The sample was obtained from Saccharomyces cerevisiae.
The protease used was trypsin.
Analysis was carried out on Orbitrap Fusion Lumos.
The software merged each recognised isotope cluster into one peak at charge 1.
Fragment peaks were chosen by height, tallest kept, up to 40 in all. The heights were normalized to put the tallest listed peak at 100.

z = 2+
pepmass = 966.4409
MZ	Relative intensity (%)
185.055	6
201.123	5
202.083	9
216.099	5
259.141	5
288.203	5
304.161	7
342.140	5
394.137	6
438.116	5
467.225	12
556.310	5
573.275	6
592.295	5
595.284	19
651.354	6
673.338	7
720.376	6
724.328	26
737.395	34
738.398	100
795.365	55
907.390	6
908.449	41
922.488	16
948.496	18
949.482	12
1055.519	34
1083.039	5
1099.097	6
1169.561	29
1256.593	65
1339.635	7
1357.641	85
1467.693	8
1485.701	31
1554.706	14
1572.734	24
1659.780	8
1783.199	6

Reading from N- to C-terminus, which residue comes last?
Arginine (R)

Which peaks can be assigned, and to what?
304.161 (y2 +ER), 467.225 (y3 +Y), 595.284 (y4 +Q), 724.328 (y5 +E), 795.365 (y6 +A), 908.449 (y7 +L), 1055.519 (y8 +F), 1169.561 (y9 +N), 1256.593 (y10 +S), 1357.641 (y11 +T), 1485.701 (y12 +Q), 1572.734 (y13 +S), 1339.635 (y11-H2O), 1467.693 (y12-H2O), 342.140 (b4-H2O), 202.083 (internal-SN), 216.099 (internal-SQ)

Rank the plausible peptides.
ASNSSQTSNFLAEQYER [99%]

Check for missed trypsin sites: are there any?
None present.

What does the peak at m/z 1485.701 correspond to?
m/z: 1485.701 | Ion: y12 | Description: the last 12 residues (QTSNFLAEQYER), charge 1+

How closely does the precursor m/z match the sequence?
The calculated m/z equals 966.4401; accordingly, the error equals +0.8 ppm.

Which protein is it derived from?
Exocyst complex component SEC3 (SEC3, P33332), residues 68 to 84.